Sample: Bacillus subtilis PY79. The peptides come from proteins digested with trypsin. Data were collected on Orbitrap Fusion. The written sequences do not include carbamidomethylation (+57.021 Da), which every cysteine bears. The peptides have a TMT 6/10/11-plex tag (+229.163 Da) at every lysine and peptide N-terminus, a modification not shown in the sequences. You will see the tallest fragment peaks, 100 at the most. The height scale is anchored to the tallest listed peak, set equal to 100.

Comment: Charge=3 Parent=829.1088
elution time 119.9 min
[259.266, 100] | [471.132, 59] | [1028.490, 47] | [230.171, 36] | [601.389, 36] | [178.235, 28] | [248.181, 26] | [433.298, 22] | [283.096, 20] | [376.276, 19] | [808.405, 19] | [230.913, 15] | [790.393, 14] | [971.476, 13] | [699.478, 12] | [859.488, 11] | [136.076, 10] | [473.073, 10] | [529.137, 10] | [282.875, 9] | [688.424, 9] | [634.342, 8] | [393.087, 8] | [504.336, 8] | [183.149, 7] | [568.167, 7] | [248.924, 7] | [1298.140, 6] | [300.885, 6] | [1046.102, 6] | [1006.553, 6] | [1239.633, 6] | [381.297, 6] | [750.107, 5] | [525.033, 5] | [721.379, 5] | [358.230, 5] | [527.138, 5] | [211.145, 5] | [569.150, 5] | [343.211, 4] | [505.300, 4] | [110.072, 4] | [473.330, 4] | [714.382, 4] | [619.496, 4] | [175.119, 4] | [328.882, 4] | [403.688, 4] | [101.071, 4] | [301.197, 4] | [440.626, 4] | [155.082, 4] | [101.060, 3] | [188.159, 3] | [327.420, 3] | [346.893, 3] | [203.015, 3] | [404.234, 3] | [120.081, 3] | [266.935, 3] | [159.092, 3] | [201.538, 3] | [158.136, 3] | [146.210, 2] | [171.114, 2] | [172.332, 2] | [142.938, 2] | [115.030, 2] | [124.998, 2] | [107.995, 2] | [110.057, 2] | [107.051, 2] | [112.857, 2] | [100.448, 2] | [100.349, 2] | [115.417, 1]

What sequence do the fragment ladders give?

The precursor is at m/z 829.1088, its charge is 3+, and its neutral mass is 2484.305 Da.

Start at 19.018 (water plus a proton) and follow the y series from the C-terminus:
y1 376.276: +357.258 = K(+229.16)
y2 433.298: +57.022 = G
y3 504.336: +71.038 = A
y4 601.389: +97.053 = P
y5 688.424: +87.035 = S
y7 859.488: +171.064 = a gap that could be G + N
y8 1006.553: +147.065 = F
Gap from the last y ion to MH+: 1478.76 = unidentified residues

b ladder, starting at 1.007 for a proton, read from the N-terminus:
b1 358.230: +357.223 = Q with the terminal +229.16
b2 505.300: +147.070 = F
b3 634.342: +129.042 = E
b4 721.379: +87.037 = S
b5 808.405: +87.026 = S
b6 971.476: +163.071 = Y
b7 1028.490: +57.014 = G

b 1028.490 plus y 1006.553 differs from the neutral mass plus two protons by 451.28 = unidentified residues

Reading, N- to C-terminus: QFESSYG{451.28}F{171.064}SPAGK (unresolved stretches are given as masses).

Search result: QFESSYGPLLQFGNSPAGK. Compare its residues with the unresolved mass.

The gap of 451.28 is PLLQ, calculated 451.279.
The gap of 171.064 is GN, calculated 171.064.
The whole peptide comes to 2484.305 Da, against 2484.305 measured.

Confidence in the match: 99%
Assigned peaks:
mz,ion
376.276,y1
433.298,y2
504.336,y3
601.389,y4
301.197,y4++
688.424,y5
859.488,y7
1006.553,y8
358.230,b1
505.300,b2
634.342,b3
721.379,b4
808.405,b5
971.476,b6
1028.490,b7
790.393,b5-H2O
101.071,imm(Q)
120.081,imm(F)
136.076,imm(Y)
230.171,intact tag